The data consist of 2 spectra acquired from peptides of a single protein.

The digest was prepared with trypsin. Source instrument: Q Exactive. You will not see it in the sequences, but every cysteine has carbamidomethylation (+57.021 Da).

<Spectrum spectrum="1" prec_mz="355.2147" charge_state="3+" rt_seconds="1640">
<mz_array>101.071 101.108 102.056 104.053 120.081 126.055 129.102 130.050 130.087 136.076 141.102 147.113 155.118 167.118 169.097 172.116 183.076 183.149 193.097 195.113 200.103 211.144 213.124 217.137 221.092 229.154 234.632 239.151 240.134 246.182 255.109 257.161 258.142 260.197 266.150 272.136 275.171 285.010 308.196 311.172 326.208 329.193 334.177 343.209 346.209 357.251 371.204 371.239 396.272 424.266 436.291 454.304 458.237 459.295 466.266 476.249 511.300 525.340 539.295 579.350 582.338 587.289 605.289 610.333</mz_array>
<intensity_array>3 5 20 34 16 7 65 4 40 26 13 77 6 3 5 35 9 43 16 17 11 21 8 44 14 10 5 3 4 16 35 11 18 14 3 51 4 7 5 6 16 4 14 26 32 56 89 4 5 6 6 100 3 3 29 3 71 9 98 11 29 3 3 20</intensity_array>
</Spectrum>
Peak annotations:
| m/z | ion |
|---|---|
| 147.113 | y1 +K |
| 260.197 | y2 +I |
| 357.251 | y3 +P |
| 454.304 | y4 +P |
| 525.340 | y5 +A |
| 272.136 | b2 +DR |
| 371.204 | b3 +V |
| 234.632 | b4 2+ +P |
| 539.295 | b5 +A |
| 610.333 | b6 +A |
| 129.102 | y1-H2O |
| 130.087 | y1-NH3 |
| 436.291 | y4-H2O |
| 579.350 | y6-NH3 |
| 255.109 | b2-NH3 |
| 343.209 | a3 |
| 511.300 | a5 |
| 582.338 | a6 |
| 141.102 | int. PA-CO |
| 167.118 | int. PP-CO |
| 169.097 | int. PA |
| 183.149 | int. PI-CO |
| 195.113 | int. PP |
| 211.144 | int. PI |
| 240.134 | int. PAA |
| 266.150 | int. APP |
| 308.196 | int. PPI |
| 424.266 | int. RVPA |
| 101.108 | immonium K |
ID: DRVPAAPPIK
Match probability: 99%

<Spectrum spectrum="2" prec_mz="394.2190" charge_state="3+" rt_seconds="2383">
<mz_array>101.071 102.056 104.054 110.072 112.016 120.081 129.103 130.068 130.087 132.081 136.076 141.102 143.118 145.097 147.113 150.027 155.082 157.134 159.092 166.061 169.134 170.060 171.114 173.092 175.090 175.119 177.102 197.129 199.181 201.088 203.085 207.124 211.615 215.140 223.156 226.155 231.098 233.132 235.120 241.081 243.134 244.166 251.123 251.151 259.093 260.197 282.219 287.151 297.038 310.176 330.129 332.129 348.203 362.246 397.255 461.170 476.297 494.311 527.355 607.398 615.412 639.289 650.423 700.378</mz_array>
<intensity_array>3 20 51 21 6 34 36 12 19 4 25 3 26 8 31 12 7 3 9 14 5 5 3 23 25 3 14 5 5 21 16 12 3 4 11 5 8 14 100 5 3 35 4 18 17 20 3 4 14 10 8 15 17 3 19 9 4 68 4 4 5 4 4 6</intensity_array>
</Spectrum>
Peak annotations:
| m/z | ion |
|---|---|
| 147.113 | y1 +K |
| 260.197 | y2 +L |
| 397.255 | y3 +H |
| 494.311 | y4 +P |
| 607.398 | y5 +I |
| 203.085 | b2 +MA |
| 332.129 | b3 +E |
| 461.170 | b4 +E |
| 129.103 | y1-H2O |
| 130.087 | y1-NH3 |
| 476.297 | y4-H2O |
| 175.090 | a2 |
| 330.129 | int. AEE |
| 348.203 | int. IPH |
| 102.056 | immonium E |
| 104.054 | immonium M |
| 110.072 | immonium H |
ID: MAEEIIPHLK
Match probability: 99%

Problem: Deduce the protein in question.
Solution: Betaine reductase complex component B subunitgamma (TPE_0062, S5ZRD6, Treponema pedis).

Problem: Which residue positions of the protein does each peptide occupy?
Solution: DRVPAAPPIK (212-221), MAEEIIPHLK (326-335).

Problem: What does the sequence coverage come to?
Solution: Covered: 20 of 347 residues = 6%.